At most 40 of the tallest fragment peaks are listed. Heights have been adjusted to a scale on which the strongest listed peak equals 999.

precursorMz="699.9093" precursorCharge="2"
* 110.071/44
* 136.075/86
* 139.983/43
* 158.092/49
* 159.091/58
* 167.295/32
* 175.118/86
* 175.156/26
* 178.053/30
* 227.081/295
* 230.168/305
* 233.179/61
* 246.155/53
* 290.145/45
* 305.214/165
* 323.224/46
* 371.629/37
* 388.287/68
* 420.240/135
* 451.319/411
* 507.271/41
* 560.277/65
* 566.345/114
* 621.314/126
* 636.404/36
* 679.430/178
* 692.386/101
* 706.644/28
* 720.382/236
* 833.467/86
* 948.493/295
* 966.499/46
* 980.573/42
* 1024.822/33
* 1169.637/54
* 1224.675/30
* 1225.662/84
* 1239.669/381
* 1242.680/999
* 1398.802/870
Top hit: (+304.21)-DSNVLDK(+304.21) (0.98)
Precursor mass error: +2.1 ppm | Intensity explained: 47% | Bond coverage: 6 of 6 | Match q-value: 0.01 | Measured neutral mass: 1397.804 Da
Peak labels:
mz,ion
305.214,whole tag
420.240,b1+
451.319,y1+
507.271,b2+
566.345,y2+
621.314,b3+
679.430,y3+
692.386,a4+
720.382,b4+
833.467,b5+
948.493,b6+
1398.802,prec+

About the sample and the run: The proteins had been digested by trypsin. Measured on Orbitrap Exploris 480. Multiply charged fragments may be listed at their singly charged m/z, since the data were charge-deconvoluted.